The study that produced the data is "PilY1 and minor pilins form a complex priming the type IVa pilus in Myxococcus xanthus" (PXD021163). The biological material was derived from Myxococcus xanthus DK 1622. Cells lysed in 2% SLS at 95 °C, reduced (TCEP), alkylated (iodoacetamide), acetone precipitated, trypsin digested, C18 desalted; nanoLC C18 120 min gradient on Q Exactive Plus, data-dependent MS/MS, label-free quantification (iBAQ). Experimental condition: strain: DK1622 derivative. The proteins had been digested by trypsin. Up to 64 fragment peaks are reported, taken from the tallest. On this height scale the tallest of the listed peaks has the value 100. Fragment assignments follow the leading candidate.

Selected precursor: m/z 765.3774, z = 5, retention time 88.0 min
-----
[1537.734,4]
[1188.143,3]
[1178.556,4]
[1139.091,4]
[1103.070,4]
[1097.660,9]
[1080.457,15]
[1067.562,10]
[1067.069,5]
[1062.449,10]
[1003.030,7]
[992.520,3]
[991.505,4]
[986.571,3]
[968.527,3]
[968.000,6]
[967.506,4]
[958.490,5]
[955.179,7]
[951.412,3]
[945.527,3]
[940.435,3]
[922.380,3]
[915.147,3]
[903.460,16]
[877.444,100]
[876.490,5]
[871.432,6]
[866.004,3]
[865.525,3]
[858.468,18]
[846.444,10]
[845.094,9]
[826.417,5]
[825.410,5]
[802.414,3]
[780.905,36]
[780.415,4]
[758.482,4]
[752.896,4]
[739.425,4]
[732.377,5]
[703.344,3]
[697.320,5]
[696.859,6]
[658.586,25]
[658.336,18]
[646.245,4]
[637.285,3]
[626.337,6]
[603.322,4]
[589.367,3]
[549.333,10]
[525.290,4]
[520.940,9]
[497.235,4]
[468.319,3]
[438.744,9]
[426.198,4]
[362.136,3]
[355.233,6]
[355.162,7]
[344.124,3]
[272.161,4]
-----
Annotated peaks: {"b3": 272.161, "int. PGAE": 355.162, "int. PGAEA": 426.198, "y7 2+": 438.744, "int. PGAEAA": 497.235, "y4": 525.290, "y10 2+": 603.322, "y5": 626.337, "b6": 637.285, "y6": 739.425, "y13 2+": 752.896, "y22 3+": 802.414, "y24 3+": 845.094, "y7-H2O": 858.468, "y7": 876.490, "y25 3+": 877.444, "y16 2+": 903.460, "y26 3+": 915.147, "b8": 951.412, "y17-H2O 2+": 958.490, "y17 2+": 967.506, "y17 2+ M+1": 968.000, "y8": 991.505, "y18 2+": 1003.030, "b9-H2O": 1062.449, "y19 2+": 1067.562, "b9": 1080.457, "y20 2+": 1103.070}
Possible sequences:
  GTLYDSWQEIPGAEAAEAKN(deam)SVGLETLDHLTHNVR	75%
Observed mass: 3821.851 Da